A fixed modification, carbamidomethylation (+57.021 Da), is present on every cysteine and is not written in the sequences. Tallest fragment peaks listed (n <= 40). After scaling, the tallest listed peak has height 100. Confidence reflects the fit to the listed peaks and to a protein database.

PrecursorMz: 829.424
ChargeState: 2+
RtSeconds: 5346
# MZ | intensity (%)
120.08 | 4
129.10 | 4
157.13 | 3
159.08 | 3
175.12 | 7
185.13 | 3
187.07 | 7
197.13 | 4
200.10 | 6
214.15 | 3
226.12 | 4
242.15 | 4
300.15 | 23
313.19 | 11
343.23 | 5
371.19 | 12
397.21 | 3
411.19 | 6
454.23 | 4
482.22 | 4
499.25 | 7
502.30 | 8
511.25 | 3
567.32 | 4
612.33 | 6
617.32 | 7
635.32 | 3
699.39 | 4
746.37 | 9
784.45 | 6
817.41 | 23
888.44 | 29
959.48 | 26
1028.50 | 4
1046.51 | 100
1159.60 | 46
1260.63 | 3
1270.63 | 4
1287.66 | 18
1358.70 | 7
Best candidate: GELAQISAAAEDEVVR 99%
Molecular formula: C69H116N20O27; Calculated mass: 1656.8319 Da; Bonds covered: 12 of 15; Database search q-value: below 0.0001; From protein: Uncharacterized protein Rv2229c (Rv2229c, P9WLH3); Protein's organism: Mycobacterium tuberculosis; Measured neutral mass: 1656.833 Da; Order not shown by the fragments: G1-E2, E13-V15
Matched peaks:
1046.51: y_10
1159.60: y_11
888.44: y_8
959.48: y_9
300.15: b_3
817.41: y_7
1287.66: y_12
371.19: b_4
313.19: internal LAQ
746.37: y_6
502.30: y_4
499.25: b_5
175.12: y_1
617.32: y_5
187.07: b_2
1358.70: y_13
200.10: internal AQ
612.33: b_6
1270.63: y_12-17
482.22: b_5-17
1028.50: y_10-18
242.15: internal QI
635.32: y_12-18(2+)
214.15: internal QI-28
159.08: a_2
185.13: internal LA
157.13: internal LA-28

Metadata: Organism of origin: Mycobacterium tuberculosis H37Rv. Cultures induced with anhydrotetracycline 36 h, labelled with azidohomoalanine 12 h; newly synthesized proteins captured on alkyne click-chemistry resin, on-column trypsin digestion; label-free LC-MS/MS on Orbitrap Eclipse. The peptides result from digestion with trypsin. MS used: Orbitrap Eclipse.